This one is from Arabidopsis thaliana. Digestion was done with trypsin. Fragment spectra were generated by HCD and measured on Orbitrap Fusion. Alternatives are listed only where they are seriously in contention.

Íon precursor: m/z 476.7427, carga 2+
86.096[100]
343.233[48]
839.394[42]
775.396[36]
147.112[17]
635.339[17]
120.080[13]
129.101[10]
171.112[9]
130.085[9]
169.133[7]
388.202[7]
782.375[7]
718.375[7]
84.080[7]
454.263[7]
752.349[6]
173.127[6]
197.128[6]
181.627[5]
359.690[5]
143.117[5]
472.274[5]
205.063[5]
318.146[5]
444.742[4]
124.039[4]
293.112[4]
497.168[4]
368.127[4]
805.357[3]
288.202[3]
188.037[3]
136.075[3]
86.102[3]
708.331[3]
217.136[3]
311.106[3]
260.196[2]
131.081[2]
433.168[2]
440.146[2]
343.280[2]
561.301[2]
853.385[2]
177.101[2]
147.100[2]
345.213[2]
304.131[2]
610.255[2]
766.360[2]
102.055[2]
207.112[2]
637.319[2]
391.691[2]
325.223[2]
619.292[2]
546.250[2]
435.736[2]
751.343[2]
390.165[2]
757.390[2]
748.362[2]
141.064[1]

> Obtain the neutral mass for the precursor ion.
951.471 Da, calculated as (m/z − 1.00728) × 2.

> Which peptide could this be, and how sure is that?
IGM[+15.9949]YEPVK
Confidence: secure, 99%

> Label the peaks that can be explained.
immonium L/I (86.096) | y3 (343.233) | y7 (839.394) | y7-CH4SO (775.396) | y1 (147.112) | y5 (635.339) | y1-H2O (129.101) | b2 (171.112) | y1-NH3 (130.085) | internal-PV-CO (169.133) | y6 (782.375) | y6-CH4SO (718.375) | immonium K-NH3 (84.080) | y4-H2O (454.263) | internal-PV (197.128) | y6-CH4SO++ (359.690) | a2 (143.117) | y4 (472.274) | internal-GM[+15.9949] (205.063) | b3 (318.146) | parent-CH4SO++ (444.742) | internal-YE (293.112) | internal-GM[+15.9949]YE (497.168) | internal-GM[+15.9949]Y (368.127) | immonium Y (136.075) | internal-M[+15.9949]Y (311.106) | internal-M[+15.9949]YE (440.146) | b5 (610.255) | immonium E (102.055) | y6++ (391.691) | y3-H2O (325.223) | b5-CH4SO (546.250) | internal-YEP (390.165)

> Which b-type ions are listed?
b2, b3 and b5.

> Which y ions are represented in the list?
y1, y3, y4, y5, y6 and y7.

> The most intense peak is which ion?
m/z: 86.096 | Ion: immonium L/I | Description: the immonium ion of leucine or isoleucine

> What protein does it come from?
Mitochondrial uncoupling protein 1 (PUMP1, O81845), residues 93 to 100.